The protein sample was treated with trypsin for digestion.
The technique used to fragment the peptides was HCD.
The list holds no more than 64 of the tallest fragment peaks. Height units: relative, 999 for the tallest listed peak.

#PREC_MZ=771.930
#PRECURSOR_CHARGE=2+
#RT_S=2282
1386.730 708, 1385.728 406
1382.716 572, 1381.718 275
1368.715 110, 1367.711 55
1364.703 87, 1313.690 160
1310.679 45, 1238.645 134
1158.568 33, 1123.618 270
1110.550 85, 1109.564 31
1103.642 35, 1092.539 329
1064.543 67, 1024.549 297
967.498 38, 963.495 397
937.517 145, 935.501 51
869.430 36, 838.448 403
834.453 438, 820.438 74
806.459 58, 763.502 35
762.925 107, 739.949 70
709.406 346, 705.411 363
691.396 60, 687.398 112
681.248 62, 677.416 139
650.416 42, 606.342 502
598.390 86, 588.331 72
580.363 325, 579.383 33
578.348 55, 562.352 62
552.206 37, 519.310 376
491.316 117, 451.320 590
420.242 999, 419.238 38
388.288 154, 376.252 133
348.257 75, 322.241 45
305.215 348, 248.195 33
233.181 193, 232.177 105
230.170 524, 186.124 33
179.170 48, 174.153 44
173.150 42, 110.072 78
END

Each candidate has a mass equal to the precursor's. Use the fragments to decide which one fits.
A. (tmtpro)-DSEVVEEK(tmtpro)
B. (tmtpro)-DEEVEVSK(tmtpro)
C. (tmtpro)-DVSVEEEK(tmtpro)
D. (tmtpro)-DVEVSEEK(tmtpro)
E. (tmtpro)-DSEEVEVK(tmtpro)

C fits best. Number of matched b and y ions: 8 for A, 4 for B, 14 for C, 10 for D and 4 for E.

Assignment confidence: 99%
Peak assignments:
451.320 → y1
580.363 → y2
709.406 → y3
838.448 → y4
937.517 → y5
1024.549 → y6
1123.618 → y7
420.242 → b1
519.310 → b2
606.342 → b3
705.411 → b4
834.453 → b5
963.495 → b6
1092.539 → b7
562.352 → y2-H2O
691.396 → y3-H2O
820.438 → y4-H2O
588.331 → b3-H2O
687.398 → b4-H2O
491.316 → a2
578.348 → a3
677.416 → a4
806.459 → a5
935.501 → a6
1064.543 → a7
762.925 → parent-H2O^2+
305.215 → cleaved tag